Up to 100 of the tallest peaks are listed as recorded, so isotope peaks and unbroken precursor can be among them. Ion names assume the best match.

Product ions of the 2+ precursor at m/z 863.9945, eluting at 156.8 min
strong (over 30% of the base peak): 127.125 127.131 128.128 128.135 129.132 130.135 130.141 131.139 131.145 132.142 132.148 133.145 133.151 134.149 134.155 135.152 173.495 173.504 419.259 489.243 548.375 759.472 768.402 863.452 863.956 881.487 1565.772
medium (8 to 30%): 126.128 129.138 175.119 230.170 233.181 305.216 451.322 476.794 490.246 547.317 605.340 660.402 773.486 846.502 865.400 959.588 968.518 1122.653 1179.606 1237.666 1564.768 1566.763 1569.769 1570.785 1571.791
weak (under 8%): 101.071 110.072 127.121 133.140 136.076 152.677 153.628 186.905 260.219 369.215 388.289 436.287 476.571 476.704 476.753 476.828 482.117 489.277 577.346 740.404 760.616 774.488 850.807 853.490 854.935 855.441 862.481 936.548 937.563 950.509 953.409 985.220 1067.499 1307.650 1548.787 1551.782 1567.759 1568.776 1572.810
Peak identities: 451.322 y1 +K[TMTpro] | 548.375 y2 +P | 759.472 y4 +PN | 846.502 y5 +S | 959.588 y6 +I | 1122.653 y7 +Y | 419.259 b1 +[TMTpro]-N | 605.340 b2 +W | 768.402 b3 +Y | 881.487 b4 +I | 968.518 b5 +S | 1179.606 b7 +PN | 950.509 b5-H2O | 577.346 a2 | 740.404 a3 | 853.490 a4 | 136.076 immonium Y | 305.216 tag ion | 126.128 reporter ion | 127.121 reporter ion | 127.125 reporter ion | 127.131 reporter ion | 128.128 reporter ion | 128.135 reporter ion | 129.132 reporter ion | 129.138 reporter ion | 130.135 reporter ion | 130.141 reporter ion | 131.139 reporter ion | 131.145 reporter ion | 132.142 reporter ion | 132.148 reporter ion | 133.140 reporter ion | 133.145 reporter ion | 133.151 reporter ion | 134.149 reporter ion | 134.155 reporter ion | 135.152 reporter ion
Ranked matches:
1) [TMTpro]-NWYISPNPK[TMTpro] (confidence 99%)
Mods: a TMTpro tag on the N-terminus and a TMTpro tag on K9
Molecular formula: C69[13C]14H125N15[15N]4O20
Backbone bonds with an ion: 7 of 8
Protein: Collagen alpha-1(I) chain (Col1a1, P11087)
Protein positions: 1300-1308
Protein's organism: Mus musculus
Order not shown by the fragments: P6-N7

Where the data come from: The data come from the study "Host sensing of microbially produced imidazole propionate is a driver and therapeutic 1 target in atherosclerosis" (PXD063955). Organism(s): Mus musculus. The enzyme used for digestion was trypsin. Spectra were acquired by HCD fragmentation; the instrument was Orbitrap Fusion.